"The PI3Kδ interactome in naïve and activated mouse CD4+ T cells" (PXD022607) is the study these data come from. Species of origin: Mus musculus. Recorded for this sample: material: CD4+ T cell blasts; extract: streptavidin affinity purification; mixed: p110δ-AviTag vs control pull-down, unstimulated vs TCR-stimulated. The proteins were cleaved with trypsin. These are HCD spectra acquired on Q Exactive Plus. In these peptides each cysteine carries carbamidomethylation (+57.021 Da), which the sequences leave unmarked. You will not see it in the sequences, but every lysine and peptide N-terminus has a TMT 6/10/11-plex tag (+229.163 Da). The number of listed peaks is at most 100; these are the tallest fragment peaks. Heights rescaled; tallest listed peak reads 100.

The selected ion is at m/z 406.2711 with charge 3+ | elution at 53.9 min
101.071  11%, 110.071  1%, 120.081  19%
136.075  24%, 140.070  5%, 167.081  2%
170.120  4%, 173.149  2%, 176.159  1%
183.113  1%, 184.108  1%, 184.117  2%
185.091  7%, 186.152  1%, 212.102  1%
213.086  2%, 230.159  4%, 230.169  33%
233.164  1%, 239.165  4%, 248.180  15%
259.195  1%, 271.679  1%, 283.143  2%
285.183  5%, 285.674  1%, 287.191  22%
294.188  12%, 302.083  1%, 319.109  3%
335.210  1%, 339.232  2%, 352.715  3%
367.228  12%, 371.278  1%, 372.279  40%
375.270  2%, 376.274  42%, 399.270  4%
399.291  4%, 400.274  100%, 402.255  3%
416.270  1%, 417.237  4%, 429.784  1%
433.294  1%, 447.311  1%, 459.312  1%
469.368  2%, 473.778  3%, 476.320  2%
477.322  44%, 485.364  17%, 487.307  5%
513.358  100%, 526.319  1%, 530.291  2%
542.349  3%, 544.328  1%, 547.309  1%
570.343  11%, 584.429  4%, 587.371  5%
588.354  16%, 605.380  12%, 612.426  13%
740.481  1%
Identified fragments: 101.07: imm(Q), 230.16: y2-H2O++, 230.17: whole tag, 239.17: y2++, 259.20: a1+, 287.19: b1+, 294.19: y3-H2O++, 372.28: a2+, 376.27: y1+, 400.27: b2+, 459.31: y2-H2O+, 477.32: y2+, 485.36: a3+, 513.36: b3+, 584.43: a4+, 587.37: y3-H2O+, 588.35: y3-NH3+, 605.38: y3+, 612.43: b4+, 740.48: b5+
Peptide matches:
#1 GILVQTK 99%
Elemental formula: C50[13C]8H103N11[15N]2O14 | Calculated monoisotopic mass: 1215.7957 Da | Error: -3.4 ppm | Intensity explained: 74% | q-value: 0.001 | Protein: Histone H1.2 (H1-2, P15864) | Observed mass: 1215.791 Da